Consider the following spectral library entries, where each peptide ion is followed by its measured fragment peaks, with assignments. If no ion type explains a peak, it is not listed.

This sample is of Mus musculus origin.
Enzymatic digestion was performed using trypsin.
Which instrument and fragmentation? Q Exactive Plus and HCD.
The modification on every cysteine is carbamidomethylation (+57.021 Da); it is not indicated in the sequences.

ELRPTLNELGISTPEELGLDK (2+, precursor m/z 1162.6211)
199.11 10 [int(PT)]
215.14 8 [a2]
227.10 17 [int(PE)]
244.13 9 [y2-H2O]
262.14 48 [y2]
300.15 12 [int(ELG)]
356.14 32 [int(PEE)]
375.23 15 [y3]
399.23 30 [b3]
432.24 85 [y4]
469.23 9 [int(PEEL)]
526.25 8 [int(PEELG)]
545.33 58 [y5]
562.31 10 [b10^2+]
639.33 9 [int(PEELGL)]
674.37 26 [y6]
710.42 8 [b6]
824.46 8 [b7]
882.46 13 [y8-H2O]
900.47 97 [y8]
953.50 35 [b8]
1001.52 21 [y9]
1066.59 29 [b9]
1088.55 43 [y10]
1098.10 32 [y20^2+]
1123.61 22 [b10]
1153.61 94 [prec-H2O^2+]
1208.70 27 [a11]
1236.69 66 [b11]
1258.65 26 [y12]
1295.73 10 [a12]
1305.72 8 [b12-H2O]
1323.73 32 [b12]
1371.74 14 [y13]
1396.78 37 [a13]
1406.76 31 [b13-H2O]
1424.77 100 [b13]
1650.87 30 [b15]
1751.91 19 [a16]
1779.91 64 [b16]
1892.99 38 [b17]
1926.01 12 [y18]
1950.02 26 [b18]
2035.12 15 [a19]
2063.11 18 [b19]
2064.08 11 [y19-H2O]
2178.11 18 [b20]
Reliability: 0.99

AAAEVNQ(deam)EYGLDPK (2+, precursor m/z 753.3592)
115.09 13 [a2]
129.10 16 [y1-H2O]
130.09 4 [y1-NH3]
136.08 8 [imm Y]
143.08 33 [b2]
143.12 4 [int(GL-CO)]
147.11 12 [y1]
171.11 4 [int(GL)]
173.09 7 [int(AE-CO)]
201.09 27 [int(AE)]
214.12 27 [b3]
221.09 4 [int(YG)]
226.15 13 [y2-H2O]
244.09 6 [int(NQ(deam))]
244.16 100 [y2]
272.13 10 [int(AAE)]
282.14 13 [int(AEV-H2O)]
300.16 7 [int(AEV)]
315.17 9 [a4]
325.15 5 [b4-H2O]
326.17 22 [int(LDP)]
343.16 24 [b4]
359.19 9 [y3]
371.19 4 [int(AAEV)]
373.13 8 [int(NQ(deam)E)]
449.20 9 [int(YGLD)]
454.27 6 [y4-H2O]
472.27 86 [y4]
529.30 12 [y5]
536.20 4 [int(NQ(deam)EY)]
692.36 13 [y6]
821.39 7 [y7]
950.45 8 [y8]
1064.49 20 [y9]
1163.56 10 [y10]
1292.59 4 [y11]
Reliability: 0.95